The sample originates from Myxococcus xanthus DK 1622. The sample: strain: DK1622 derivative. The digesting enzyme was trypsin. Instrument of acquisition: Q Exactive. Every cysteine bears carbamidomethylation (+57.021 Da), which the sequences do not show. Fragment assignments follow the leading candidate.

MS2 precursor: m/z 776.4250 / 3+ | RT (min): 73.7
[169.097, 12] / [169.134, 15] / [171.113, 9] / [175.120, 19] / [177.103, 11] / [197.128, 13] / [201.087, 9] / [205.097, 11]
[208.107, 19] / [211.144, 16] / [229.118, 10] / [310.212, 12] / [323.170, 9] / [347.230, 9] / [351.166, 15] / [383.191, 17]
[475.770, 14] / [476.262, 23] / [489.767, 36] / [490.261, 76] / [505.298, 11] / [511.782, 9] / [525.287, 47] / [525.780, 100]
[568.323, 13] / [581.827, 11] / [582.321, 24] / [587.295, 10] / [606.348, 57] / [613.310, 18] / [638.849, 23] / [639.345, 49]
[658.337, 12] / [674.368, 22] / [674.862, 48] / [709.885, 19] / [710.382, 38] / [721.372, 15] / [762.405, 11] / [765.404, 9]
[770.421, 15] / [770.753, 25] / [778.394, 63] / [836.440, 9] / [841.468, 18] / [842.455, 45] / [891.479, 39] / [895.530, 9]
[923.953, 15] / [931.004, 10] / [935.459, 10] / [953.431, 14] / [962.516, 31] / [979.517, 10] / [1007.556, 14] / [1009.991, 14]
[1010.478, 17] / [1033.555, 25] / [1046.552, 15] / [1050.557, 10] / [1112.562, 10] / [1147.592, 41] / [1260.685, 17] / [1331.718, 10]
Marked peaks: 347.23 y3 +TVK, 505.30 y5 +GT, 606.35 y6 +T, 721.37 y7 +N[Deamidated], 778.39 y8 +G, 891.48 y9 +L, 962.52 y10 +A, 1033.56 y11 +A, 1147.59 y12 +N, 1260.69 y13 +I, 1331.72 y14 +A, 931.00 y19++, 208.11 b2-H2O, 351.17 b4-NH3, 587.30 b6-NH3, 658.34 b7-NH3, 841.47 b9-H2O, 842.46 b9-NH3, 979.52 b10-NH3, 489.77 b10-H2O++, 490.26 b10-NH3++, 1050.56 b11-NH3, 525.29 b11-H2O++, 525.78 b11-NH3++, 581.83 b12-H2O++, 582.32 b12-NH3++, 638.85 b13-H2O++, 639.35 b13-NH3++, 674.37 b14-H2O++, 674.86 b14-NH3++, 709.89 b15-H2O++, 710.38 b15-NH3++, 770.75 prec-NH3+++, 169.10 int PA, 171.11 int AV, 476.26 int PAAVH
Possible sequences: {"QPAAVHALAHAINAALGN[Deamidated]TGTTVK": "99%"}
PTMs: deamidation on N18; Monoisotopic mass: 2326.2393 Da; Mass error: +5.9 ppm; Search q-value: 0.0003; Precursor neutral mass: 2326.253 Da